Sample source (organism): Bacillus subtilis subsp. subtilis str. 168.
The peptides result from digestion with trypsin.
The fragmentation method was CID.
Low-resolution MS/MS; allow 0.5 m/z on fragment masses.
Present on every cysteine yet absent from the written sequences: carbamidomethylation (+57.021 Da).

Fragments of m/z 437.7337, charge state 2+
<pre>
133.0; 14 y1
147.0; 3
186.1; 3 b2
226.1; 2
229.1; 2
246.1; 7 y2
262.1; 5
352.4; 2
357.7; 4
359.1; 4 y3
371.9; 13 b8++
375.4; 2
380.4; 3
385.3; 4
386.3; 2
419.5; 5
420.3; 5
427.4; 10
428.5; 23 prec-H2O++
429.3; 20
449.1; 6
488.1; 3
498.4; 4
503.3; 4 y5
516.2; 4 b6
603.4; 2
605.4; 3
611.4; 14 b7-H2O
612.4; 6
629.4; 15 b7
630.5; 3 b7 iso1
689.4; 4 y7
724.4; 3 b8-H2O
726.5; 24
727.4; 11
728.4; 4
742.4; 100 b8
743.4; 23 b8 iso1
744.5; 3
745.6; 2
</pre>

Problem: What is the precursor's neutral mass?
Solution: 873.453 Da. Working: subtract the proton mass 1.00728 from the m/z, then multiply by 2.

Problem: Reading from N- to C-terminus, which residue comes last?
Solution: Asparagine, N.

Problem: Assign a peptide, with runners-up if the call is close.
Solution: GKADGSLIN
P(correct): 0.99
Also possible: -

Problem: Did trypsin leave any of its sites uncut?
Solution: Cleavage did not occur after K2; the total is 1.

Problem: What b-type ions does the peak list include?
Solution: b2, b6, b7 and b8.

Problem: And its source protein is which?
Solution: Uncharacterized protein YqeY (yqeY, P54464), residues 132 to 140.

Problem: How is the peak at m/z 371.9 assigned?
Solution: It is b8++ at m/z 371.9: the first 8 residues (GKADGSLI), charge 2+.